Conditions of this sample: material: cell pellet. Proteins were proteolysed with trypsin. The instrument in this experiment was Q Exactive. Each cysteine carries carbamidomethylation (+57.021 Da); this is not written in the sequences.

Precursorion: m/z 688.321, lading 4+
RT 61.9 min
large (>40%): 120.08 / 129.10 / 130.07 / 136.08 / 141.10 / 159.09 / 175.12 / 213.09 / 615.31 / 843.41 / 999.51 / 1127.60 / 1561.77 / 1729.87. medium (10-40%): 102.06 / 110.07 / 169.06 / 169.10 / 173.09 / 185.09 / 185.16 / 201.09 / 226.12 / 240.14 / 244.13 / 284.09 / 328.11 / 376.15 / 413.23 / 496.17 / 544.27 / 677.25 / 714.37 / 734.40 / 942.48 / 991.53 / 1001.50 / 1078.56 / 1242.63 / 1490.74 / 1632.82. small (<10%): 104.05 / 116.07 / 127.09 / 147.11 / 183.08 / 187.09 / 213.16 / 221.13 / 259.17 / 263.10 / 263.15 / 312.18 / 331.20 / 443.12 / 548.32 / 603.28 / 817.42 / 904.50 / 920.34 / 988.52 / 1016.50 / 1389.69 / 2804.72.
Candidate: EGDPDYWGTPAATFDKGVEVAMTHR - 0.99
Modified residues: none
Elemental formula: C121H176N32O40S
Calculated monoisotopic mass: 2749.2442 Da
Cleavages seen: 18 of 24
Observed mass: 2749.255 Da
Ion assignments:
| m/z | ion |
|---|---|
| 213.09 | internal DP |
| 999.51 | y9 |
| 1729.87 | y16 |
| 159.09 | imm. W |
| 136.08 | imm. Y |
| 175.12 | y1 |
| 615.31 | y5 |
| 843.41 | y7 |
| 120.08 | imm. F |
| 1127.60 | y10 |
| 141.10 | internal PA-CO |
| 1561.77 | y14 |
| 169.10 | internal PA |
| 714.37 | y6 |
| 376.15 | internal PDY |
| 544.27 | y4 |
| 496.17 | b5-H2O |
| 240.14 | internal PAA |
| 244.13 | internal DK |
| 413.23 | y3 |
| 942.48 | y8 |
| 110.07 | imm. H |
| 284.09 | b3-H2O |
| 1242.63 | y11 |
| 677.25 | b6 |
| 173.09 | internal AT |
| 102.06 | a1 |
| 1632.82 | y15 |
| 1490.74 | y13 |
| 169.06 | b2-H2O |
| 328.11 | internal DPD |
| 185.09 | internal DP-CO |
| 1389.69 | y12 |
| 263.10 | internal FD |
| 312.18 | y2 |
| 104.05 | imm. M |
| 603.28 | internal PAATFD |
| 920.34 | b8 |